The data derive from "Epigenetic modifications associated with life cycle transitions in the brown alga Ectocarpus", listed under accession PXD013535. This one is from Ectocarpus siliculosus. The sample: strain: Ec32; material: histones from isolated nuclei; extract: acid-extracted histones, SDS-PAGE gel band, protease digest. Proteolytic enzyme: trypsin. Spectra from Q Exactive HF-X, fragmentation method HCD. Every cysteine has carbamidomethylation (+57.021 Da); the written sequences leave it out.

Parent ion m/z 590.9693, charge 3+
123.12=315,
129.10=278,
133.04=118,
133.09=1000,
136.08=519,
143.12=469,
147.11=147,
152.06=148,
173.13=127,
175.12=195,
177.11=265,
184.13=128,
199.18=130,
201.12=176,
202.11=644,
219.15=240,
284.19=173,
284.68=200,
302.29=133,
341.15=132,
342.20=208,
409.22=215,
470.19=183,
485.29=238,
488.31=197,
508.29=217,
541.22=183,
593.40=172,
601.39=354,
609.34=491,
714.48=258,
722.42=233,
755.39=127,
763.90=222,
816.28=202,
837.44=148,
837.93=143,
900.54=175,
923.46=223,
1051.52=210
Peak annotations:
  143.12 a(2)
  601.39 y(5)
  129.10 y(1)-H2O
  714.48 y(6)
  488.31 y(4)
  900.54 y(8)
  147.11 y(1)
  133.04 imm(C(cam))
Best candidate: GIPNEEACDALIDLIK, highly likely
Modifications: only the fixed ones
Molecular formula: C76H127N19O27S
Theoretical neutral mass: 1769.8870 Da
Error: -0.5 ppm
Intensity explained: 20%
Cleavages seen: 5 of 15
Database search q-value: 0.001
Taxon: Ectocarpus siliculosus
Neutral mass: 1769.886 Da
Order not fixed by the main ion series: G1-C8, D9-A10, D13-I15